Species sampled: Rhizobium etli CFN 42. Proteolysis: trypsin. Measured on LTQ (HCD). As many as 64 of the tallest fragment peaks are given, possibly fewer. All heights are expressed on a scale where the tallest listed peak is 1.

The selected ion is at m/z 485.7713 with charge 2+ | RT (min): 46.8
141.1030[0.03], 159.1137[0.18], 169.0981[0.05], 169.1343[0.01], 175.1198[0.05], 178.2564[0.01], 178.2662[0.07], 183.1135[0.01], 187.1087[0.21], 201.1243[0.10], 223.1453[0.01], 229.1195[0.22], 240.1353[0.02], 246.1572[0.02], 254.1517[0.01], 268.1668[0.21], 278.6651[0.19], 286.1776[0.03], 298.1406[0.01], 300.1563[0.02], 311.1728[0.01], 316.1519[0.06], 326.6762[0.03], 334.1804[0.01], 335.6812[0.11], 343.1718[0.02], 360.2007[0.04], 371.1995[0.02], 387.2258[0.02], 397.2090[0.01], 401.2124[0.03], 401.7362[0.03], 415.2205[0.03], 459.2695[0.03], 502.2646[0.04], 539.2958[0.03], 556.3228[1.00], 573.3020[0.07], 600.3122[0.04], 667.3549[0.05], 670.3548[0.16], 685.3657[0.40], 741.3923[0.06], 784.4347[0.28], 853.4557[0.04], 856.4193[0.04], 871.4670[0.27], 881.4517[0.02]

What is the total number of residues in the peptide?
The peptide is 9 residues long.

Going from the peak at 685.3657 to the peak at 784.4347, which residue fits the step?
The residue matching the gap of 99.0690 is valine (V), residue mass 99.0684.

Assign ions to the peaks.
- 159.1137: a2
- 169.0981: b2-18
- 175.1198: y1
- 187.1087: b2
- 246.1572: y2
- 268.1668: b3-18
- 278.6651: y5^2
- 286.1776: b3
- 298.1406: internal SVE-18
- 311.1728: internal PVN
- 316.1519: internal SVE
- 334.1804: y6-18^2
- 343.1718: y3-17
- 360.2007: y3
- 387.2258: a4
- 397.2090: b4-18
- 415.2205: b4
- 459.2695: y4
- 539.2958: y5-17
- 556.3228: y5
- 667.3549: y6-18
- 685.3657: y6
- 784.4347: y7
- 853.4557: y8-18
- 871.4670: y8

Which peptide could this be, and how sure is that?
VSVEPVNAR
Assignment confidence: 99%
Other candidates: n/a
Likely interfering peptide: LDAPATPER, 2+, precursor 485.26. Ions: b2 229.1195, b3 300.1563, y4 502.2646, y5 573.3020, y6 670.3548, y7 741.3923, y8 856.4193